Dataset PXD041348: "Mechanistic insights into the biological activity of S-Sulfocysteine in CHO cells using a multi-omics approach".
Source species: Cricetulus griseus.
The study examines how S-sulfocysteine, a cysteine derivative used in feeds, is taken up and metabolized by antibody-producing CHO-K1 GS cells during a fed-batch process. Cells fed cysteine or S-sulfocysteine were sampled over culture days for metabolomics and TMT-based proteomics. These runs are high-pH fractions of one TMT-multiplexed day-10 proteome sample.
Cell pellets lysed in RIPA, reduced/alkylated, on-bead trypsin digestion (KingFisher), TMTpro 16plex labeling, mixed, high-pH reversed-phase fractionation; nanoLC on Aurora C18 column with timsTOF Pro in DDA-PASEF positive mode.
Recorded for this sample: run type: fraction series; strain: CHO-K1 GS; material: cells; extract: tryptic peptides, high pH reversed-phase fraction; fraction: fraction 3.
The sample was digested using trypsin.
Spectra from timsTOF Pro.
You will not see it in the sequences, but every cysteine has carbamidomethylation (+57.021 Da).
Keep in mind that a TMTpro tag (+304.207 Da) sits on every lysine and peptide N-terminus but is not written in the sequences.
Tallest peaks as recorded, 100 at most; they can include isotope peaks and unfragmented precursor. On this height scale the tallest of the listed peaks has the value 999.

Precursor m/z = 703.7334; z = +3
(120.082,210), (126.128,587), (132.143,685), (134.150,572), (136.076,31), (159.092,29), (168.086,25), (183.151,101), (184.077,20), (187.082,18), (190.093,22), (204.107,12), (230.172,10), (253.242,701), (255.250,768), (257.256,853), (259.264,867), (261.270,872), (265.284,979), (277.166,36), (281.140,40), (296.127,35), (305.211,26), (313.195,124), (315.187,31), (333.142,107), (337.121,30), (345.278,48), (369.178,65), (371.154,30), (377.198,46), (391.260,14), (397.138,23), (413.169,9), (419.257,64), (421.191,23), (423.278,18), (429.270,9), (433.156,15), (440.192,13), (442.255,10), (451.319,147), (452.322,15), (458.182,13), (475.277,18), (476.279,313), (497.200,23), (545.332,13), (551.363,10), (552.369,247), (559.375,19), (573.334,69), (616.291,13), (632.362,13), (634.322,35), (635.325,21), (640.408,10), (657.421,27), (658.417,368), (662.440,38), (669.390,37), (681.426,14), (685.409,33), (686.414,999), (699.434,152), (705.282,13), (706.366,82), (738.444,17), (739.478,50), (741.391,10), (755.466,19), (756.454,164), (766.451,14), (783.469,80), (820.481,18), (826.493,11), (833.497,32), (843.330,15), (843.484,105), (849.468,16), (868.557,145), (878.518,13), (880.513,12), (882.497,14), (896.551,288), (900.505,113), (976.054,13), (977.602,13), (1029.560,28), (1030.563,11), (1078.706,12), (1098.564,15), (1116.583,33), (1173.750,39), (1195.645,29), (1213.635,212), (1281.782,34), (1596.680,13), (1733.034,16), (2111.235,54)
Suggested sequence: NGPLPIPSEGSGFTK - confident, 99%
Elemental formula: C83[13C]14H155N19[15N]4O28 | Theoretical neutral mass: 2108.1763 Da | Mass error: +1.0 ppm | Matched intensity: 46% | Bond coverage: 14 of 14 | Source protein: Proteasome adapter and scaffold protein ECM29 (Ecpas, A0A9J7JAL6) | Protein positions: 823-837 | Neutral mass: 2108.178 Da | Order not shown by the fragments: none
Assigned peaks:
y1 +K 451.319
y2 +T 552.369
y3 +F 699.434
y4 +G 756.454
y5 +S 843.484
y6 +G 900.505
y7 +E 1029.560
y8 +S 1116.583
y9 +P 1213.635
b1 +N 419.257
b2 +G 476.279
b3 +P 573.334
b4 +L 686.414
b5 +P 783.469
b6 +I 896.551
y3-H2O 681.426
y4-H2O 738.444
y6-H2O 882.497
y8-H2O 1098.564
b4-NH3 669.390
b5-NH3 766.451
a1 391.260
a3 545.332
a4 658.417
a6 868.557
int(PSEG) 371.154
Imm-F 120.082
cleaved tag 305.211
reporter ion 126.128
reporter ion 132.143
reporter ion 134.150
y1 iso1 452.322
y7 iso1 1030.563